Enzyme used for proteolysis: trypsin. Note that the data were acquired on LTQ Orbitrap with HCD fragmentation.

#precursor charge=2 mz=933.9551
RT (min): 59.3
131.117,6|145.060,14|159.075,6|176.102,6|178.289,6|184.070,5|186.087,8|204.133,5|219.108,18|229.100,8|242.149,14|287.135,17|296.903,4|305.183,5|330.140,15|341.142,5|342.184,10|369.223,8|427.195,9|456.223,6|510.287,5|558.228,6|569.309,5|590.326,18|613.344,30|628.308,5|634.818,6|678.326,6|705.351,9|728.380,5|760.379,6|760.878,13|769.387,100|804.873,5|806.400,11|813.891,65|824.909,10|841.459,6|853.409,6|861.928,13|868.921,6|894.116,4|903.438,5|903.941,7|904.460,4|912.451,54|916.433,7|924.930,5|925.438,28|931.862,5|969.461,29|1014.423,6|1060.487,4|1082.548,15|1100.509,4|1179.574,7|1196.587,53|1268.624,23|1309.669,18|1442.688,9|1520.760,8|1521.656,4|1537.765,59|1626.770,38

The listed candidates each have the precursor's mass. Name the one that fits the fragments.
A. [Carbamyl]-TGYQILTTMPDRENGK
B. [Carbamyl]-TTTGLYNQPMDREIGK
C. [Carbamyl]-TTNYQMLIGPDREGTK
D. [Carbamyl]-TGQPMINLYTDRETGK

D.

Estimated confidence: 90%
What each peak is:
  145.06 b1
  159.08 internal TG
  184.07 b2-H2O
  186.09 internal GQ
  204.13 y2
  229.10 internal PM
  305.18 y3
  330.14 b3
  342.18 internal PMI
  427.20 b4
  456.22 internal PMIN
  558.23 b5
  569.31 internal PMINL
  590.33 y5
  705.35 y6
  760.38 y13-H2O²⁺
  760.88 y13-NH3²⁺
  769.39 y13²⁺
  806.40 y7
  824.91 y14-NH3²⁺
  853.41 y15-NH3²⁺
  861.93 y15²⁺
  925.44 p-NH3²⁺
  969.46 y8
  1082.55 y9
  1179.57 y10-NH3
  1196.59 y10
  1309.67 y11
  1537.77 y13